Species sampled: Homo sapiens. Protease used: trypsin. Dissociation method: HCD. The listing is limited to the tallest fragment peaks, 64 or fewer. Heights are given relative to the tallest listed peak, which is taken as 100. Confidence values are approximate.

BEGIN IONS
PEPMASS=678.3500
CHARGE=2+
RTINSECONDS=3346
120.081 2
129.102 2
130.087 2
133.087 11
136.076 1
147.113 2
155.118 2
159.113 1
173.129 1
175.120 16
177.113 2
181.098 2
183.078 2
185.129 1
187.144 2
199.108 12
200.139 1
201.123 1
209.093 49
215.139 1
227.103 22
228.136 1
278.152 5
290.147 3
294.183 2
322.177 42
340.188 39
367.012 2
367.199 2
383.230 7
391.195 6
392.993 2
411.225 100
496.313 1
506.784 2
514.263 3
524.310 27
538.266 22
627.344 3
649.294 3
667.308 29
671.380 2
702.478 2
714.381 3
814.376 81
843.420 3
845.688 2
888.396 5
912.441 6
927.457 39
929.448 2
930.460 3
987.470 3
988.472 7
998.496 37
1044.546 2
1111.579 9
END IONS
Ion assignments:
* 175.120 = y1 +R
* 290.147 = y2 +D
* 391.195 = y3 +T
* 538.266 = y4 +F
* 667.308 = y5 +E
* 814.376 = y6 +F
* 927.457 = y7 +L
* 998.496 = y8 +A
* 1111.579 = y9 +L
* 649.294 = y5-H2O
* 227.103 = b2-H2O
* 340.188 = b3-H2O
* 411.225 = b4-H2O
* 524.310 = b5-H2O
* 671.380 = b6-H2O
* 185.129 = LA internal
* 187.144 = TL-CO internal
* 215.139 = TL internal
* 120.081 = immonium F
Putative peptide: (ac)-TTLALFEFTDR (confident, 99%)
Modified residues: acetylation on the N-terminus
Molecular formula: C62H94N14O20
Monoisotopic mass: 1354.6769 Da
Error: +6.3 ppm
Bonds covered: 9 of 10
Protein: Conserved oligomeric Golgi complex subunit 6 (COG6, Q9Y2V7)
Protein positions: 510-520
Organism: Homo sapiens
Measured neutral mass: 1354.685 Da
Stretches of unproven order: T1-T2